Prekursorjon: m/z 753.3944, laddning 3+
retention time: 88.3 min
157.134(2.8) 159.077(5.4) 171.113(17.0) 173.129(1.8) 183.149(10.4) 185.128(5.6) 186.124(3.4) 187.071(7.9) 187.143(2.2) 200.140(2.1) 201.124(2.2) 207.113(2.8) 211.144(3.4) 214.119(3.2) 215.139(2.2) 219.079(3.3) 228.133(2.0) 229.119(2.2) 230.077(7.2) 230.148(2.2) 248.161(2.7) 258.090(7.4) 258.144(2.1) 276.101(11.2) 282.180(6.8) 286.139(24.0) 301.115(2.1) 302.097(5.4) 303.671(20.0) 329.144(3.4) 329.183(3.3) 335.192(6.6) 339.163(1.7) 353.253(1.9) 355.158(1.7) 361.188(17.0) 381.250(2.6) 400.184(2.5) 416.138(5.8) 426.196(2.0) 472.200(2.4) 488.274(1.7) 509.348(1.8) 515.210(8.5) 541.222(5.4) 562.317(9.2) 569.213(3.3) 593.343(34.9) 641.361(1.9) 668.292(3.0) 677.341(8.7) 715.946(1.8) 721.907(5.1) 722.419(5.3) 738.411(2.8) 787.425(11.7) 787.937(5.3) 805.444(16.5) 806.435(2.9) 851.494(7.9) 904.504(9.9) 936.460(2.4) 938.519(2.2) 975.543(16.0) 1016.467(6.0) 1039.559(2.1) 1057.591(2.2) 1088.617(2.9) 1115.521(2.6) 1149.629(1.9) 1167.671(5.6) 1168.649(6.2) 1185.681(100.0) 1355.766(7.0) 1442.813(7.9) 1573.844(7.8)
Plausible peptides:
- GIDADNVMSGIPLAVKDNISTK	0.99
Calculated mass: 2257.1624 Da; Cleavages seen: 15 of 21; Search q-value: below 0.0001; Source protein: Glutamyl-tRNA(Gln) amidotransferase subunit A (gatA, Q8DSG5); Protein positions: 62-83; Measured neutral mass: 2257.161 Da
Peak labels:
| m/z | ion |
|---|---|
| 157.134 | internal-LA-CO |
| 159.077 | internal-DA-CO |
| 171.113 | b2 |
| 173.129 | internal-IS-CO |
| 183.149 | internal-IP-CO |
| 185.128 | internal-LA |
| 186.124 | internal-NV-CO |
| 187.071 | internal-DA |
| 200.140 | internal-NI-CO |
| 201.124 | internal-IS |
| 211.144 | internal-IP |
| 214.119 | internal-NV |
| 219.079 | internal-MS |
| 228.133 | internal-NI |
| 229.119 | internal-ID |
| 230.077 | internal-DN |
| 230.148 | y2-H2O |
| 248.161 | y2 |
| 258.090 | internal-MSG-H2O |
| 258.144 | a3 |
| 276.101 | internal-MSG |
| 282.180 | internal-PLA |
| 286.139 | b3 |
| 301.115 | internal-ADN |
| 302.097 | internal-DAD |
| 329.144 | internal-DNV |
| 335.192 | y3 |
| 339.163 | b4-H2O |
| 381.250 | internal-GIPL |
| 416.138 | internal-DADN |
| 472.200 | b5 |
| 488.274 | y9²⁺ |
| 562.317 | y5 |
| 569.213 | b6-NH3 |
| 593.343 | y11²⁺ |
| 641.361 | y12-NH3²⁺ |
| 668.292 | b7-NH3 |
| 677.341 | y6 |
| 721.907 | y14²⁺ |
| 787.425 | y15²⁺ |
| 805.444 | y7 |
| 904.504 | y8 |
| 975.543 | y9 |
| 1088.617 | y10 |
| 1167.671 | y11-H2O |
| 1168.649 | y11-NH3 |
| 1185.681 | y11 |
| 1355.766 | y13 |
| 1442.813 | y14 |
| 1573.844 | y15 |

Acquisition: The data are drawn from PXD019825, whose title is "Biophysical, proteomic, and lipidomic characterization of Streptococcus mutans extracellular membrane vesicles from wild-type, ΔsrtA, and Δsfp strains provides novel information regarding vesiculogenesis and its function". The biological source of the sample is Streptococcus mutans serotype C. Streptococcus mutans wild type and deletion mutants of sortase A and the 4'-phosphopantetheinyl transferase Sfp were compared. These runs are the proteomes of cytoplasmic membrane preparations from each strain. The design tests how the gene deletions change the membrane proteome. Proteins were proteolysed with trypsin. The peptides were measured on Q Exactive HF.